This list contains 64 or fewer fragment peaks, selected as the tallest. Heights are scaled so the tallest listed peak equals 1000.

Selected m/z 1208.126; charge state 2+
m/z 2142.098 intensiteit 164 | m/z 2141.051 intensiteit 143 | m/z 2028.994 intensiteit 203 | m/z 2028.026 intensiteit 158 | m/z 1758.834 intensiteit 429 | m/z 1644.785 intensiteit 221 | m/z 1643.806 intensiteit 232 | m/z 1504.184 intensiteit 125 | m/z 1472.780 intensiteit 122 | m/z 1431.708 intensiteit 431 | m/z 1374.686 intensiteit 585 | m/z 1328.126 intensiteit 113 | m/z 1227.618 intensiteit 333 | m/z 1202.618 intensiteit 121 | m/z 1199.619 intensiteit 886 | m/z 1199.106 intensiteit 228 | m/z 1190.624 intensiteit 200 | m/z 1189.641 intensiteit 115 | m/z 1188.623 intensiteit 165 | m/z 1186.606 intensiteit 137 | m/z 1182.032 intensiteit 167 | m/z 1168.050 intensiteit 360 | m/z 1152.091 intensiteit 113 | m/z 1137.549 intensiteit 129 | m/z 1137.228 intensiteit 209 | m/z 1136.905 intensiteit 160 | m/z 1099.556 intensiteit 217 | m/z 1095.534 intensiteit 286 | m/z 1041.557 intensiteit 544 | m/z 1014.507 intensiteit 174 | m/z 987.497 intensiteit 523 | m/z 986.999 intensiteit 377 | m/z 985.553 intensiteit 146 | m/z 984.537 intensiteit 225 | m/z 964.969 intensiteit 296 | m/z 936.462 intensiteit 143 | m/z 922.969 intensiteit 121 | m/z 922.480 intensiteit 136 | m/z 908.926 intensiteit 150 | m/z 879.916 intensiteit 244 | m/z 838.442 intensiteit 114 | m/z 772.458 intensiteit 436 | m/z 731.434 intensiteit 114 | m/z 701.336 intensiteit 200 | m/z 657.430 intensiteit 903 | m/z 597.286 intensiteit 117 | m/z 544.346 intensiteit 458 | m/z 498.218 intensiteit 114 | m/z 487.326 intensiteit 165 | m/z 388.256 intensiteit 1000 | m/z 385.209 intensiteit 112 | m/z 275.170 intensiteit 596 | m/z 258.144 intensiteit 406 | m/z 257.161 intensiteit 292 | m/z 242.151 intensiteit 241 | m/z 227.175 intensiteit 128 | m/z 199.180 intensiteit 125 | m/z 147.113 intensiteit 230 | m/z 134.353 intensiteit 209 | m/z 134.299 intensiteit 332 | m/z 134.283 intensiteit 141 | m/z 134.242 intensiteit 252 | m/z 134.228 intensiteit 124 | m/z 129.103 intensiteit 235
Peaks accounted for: 147.113 y1 +K, 275.170 y2 +Q, 388.256 y3 +I, 487.326 y4 +V, 544.346 y5 +G, 657.430 y6 +L, 772.458 y7 +D, 984.537 y9 +PD, 1041.557 y10 +G, 1188.623 y11 +F, 1472.780 y13 +RQ, 922.480 y16²⁺ +EIE, 986.999 y17²⁺ +E, 227.175 b2 +IL, 701.336 b6, 1099.556 b9 +IER, 1227.618 b10 +Q, 1374.686 b11 +F, 1431.708 b12 +G, 1643.806 b14 +PD, 1758.834 b15 +D, 879.916 b15²⁺, 936.462 b16²⁺ +L, 964.969 b17²⁺ +G, 2028.026 b18 +V, 1014.507 b18²⁺, 2141.051 b19 +I, 129.103 y1-H2O, 257.161 y2-H2O, 258.144 y2-NH3, 199.180 a2, 1199.106 precursor-H2O²⁺, 1199.619 precursor-NH3²⁺, 242.151 IQ internal, 385.209 DLGV internal, 498.218 PDDLG internal, 597.286 PDDLGV internal, 987.497 y17²⁺+i
Possible peptides:
1. ILTDEEIERQFGPDDLGVIQK, 0.99
Modifications: none
Elemental formula: C106H171N27O37
Calculated mass: 2414.2329 Da
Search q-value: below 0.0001
From protein: phosphoglycolate phosphatase (Amuc_0718, B2UQ20)
Location: 35-55
Species: Akkermansia muciniphila
Order not shown by the fragments: T3-D4, I7-E8, P13-D14

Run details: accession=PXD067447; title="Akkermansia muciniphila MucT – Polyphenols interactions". Organism(s): Akkermansia muciniphila ATCC BAA-835. Sample details: strain: MucT (ATCC BAA-835); material: cells; medium: basal medium; treatment: vehicle control; time: 12 h. Digested with trypsin. The mass spectrometer used was Orbitrap Exploris 480, with HCD as the fragmentation method.